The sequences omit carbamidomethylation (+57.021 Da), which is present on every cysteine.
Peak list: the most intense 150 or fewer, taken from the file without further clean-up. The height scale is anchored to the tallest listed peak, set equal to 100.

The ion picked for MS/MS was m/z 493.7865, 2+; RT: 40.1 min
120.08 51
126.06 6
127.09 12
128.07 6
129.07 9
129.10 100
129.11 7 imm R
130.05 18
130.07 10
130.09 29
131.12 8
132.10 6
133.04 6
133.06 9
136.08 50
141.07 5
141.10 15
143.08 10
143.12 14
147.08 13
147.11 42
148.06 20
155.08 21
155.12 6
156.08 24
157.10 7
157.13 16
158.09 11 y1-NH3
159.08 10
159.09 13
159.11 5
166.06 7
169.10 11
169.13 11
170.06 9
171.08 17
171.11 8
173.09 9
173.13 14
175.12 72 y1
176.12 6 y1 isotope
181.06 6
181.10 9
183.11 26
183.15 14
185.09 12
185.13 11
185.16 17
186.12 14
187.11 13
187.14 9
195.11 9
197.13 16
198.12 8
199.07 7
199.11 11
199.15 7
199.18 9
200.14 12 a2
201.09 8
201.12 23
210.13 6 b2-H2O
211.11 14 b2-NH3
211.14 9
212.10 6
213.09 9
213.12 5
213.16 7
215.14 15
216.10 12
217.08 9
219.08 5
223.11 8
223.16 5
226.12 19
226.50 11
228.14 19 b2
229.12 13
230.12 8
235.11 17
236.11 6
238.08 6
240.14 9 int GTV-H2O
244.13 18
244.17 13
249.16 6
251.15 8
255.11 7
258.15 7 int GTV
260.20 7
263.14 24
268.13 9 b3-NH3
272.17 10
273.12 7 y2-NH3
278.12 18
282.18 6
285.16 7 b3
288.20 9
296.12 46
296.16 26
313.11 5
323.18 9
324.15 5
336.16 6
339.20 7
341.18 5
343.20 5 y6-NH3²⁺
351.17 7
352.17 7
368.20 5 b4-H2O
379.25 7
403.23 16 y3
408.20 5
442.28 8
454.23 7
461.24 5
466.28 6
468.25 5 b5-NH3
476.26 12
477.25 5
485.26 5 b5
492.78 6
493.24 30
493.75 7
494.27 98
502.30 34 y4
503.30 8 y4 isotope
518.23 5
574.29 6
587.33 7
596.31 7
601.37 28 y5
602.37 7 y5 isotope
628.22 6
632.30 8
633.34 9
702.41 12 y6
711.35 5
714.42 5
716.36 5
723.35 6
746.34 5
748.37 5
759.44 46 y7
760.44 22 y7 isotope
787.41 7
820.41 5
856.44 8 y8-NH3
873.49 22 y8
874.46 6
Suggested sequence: LNGTVVLDR (near certain)
Mods: none | Calculated monoisotopic mass: 985.5556 Da | Mass error: +2.8 ppm | Cleavages seen: 7 of 8 | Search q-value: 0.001 | Order taken from the database: L7-D8

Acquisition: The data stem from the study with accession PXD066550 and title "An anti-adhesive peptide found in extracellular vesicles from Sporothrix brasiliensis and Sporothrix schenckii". Sample species: Sporothrix sp. Digestion protease: trypsin. The mass spectrometer used was Orbitrap Exploris 480, with HCD as the fragmentation method.